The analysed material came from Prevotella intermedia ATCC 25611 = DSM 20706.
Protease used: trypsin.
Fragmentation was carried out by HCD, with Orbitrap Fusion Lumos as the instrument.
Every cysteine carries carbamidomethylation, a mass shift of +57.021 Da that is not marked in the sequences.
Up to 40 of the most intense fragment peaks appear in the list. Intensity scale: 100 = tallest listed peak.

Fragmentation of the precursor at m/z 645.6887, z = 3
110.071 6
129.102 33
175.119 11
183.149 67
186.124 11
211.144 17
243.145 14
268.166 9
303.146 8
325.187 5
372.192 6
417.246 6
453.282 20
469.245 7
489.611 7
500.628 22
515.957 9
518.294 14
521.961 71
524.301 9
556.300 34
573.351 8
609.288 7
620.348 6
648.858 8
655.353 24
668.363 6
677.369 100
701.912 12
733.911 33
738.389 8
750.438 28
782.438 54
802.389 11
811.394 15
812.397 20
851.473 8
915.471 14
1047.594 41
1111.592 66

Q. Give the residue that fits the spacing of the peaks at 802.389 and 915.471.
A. Gap: 113.082 | Match: leucine or isoleucine (L/I) | Residue mass: 113.084

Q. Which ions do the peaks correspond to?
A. y1 175.119 | y3 417.246 | y4 518.294 | y5 655.353 | y6 802.389 | y7 915.471 | y9 1111.592 | y9²⁺ 556.300 | y10²⁺ 620.348 | y11²⁺ 648.858 | y12²⁺ 677.369 | y13²⁺ 733.911 | y14²⁺ 782.438 | y14³⁺ 521.961 | b3 372.192 | b4 469.245 | y6-CH4SO 738.389 | y7-CH4SO 851.473 | y9-CH4SO 1047.594 | y9-CH4SO²⁺ 524.301 | y12-H2O²⁺ 668.363 | y13-CH4SO²⁺ 701.912 | y14-CH4SO²⁺ 750.438 | int(LP-CO) 183.149 | int(GK) 186.124 | int(LP) 211.144 | int(GGK) 243.145 | int(PIG) 268.166 | int(PIGG) 325.187 | int(PIGGK) 453.282 | H immonium 110.071

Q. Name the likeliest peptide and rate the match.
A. [-17.0265]-QFLPIGGKPVLM[+15.9949]HTIER
Assignment confidence: 99%
Not ruled out: none